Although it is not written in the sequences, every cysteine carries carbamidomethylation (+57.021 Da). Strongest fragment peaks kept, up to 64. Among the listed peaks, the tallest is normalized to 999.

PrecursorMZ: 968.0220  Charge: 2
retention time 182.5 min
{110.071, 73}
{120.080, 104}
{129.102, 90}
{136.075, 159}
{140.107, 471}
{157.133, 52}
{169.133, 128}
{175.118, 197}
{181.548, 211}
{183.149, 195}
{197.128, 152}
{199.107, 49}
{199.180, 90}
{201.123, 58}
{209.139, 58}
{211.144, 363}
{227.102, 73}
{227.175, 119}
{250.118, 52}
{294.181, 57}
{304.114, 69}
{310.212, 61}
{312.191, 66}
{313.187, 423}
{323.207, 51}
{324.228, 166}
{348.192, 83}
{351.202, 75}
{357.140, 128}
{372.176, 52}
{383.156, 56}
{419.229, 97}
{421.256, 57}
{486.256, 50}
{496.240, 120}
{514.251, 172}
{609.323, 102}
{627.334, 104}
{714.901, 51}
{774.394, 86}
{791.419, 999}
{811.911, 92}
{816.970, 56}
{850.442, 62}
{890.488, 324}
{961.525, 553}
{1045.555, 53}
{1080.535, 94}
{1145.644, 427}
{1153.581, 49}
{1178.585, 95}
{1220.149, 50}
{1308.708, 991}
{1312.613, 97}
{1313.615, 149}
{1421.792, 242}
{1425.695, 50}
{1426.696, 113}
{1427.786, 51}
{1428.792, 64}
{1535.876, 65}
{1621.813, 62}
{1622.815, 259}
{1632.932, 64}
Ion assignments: 120.080 (Imm-F), 136.075 (Imm-Y), 169.133 (int. VP-CO), 175.118 (y1+), 183.149 (int. PL-CO), 197.128 (int. VP), 199.107 (int. TP), 199.180 (int. LI-CO), 211.144 (int. PL), 227.175 (int. LI), 294.181 (int. TPL-H2O), 304.114 (b3+), 312.191 (int. TPL), 324.228 (int. PLI), 348.192 (int. YK(prop)), 383.156 (b4-H2O+), 419.229 (int. YK(prop)A), 421.256 (y3+), 486.256 (a5+), 496.240 (b5-H2O+), 514.251 (b5+), 609.323 (b6-H2O+), 627.334 (b6+), 774.394 (y6-NH3+), 791.419 (y6+), 890.488 (y7+), 961.525 (y8+), 1045.555 (b9+), 1145.644 (y9+), 1308.708 (y10+), 1421.792 (y11+)
Plausible peptides:
#1 SDTPLIYK(prop)AVPSWFVR: probable
Modified residues: propionylation on K8 | Error: -0.4 ppm | Share of listed intensity explained: 65% | Bonds covered: 9 of 15 | Protein match: Isoleucine--tRNA ligase, cytoplasmic (IARS1, P41252) | Organism: Homo sapiens | Order not shown by the fragments: S1-T3, P4-L5, P11-W13, F14-V15

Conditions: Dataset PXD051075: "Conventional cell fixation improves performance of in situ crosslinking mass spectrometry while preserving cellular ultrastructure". The study covers Escherichia coli and Homo sapiens. Recorded for this sample: strain: A549; material: cells; treatment: 4% formaldehyde fixation; dose: 1 mM labeling reagent; time: 30 min labeling; medium: Ham's F-12K with 10% FBS. The digest was prepared with trypsin. The instrument was Orbitrap Eclipse, and the fragmentation method was HCD.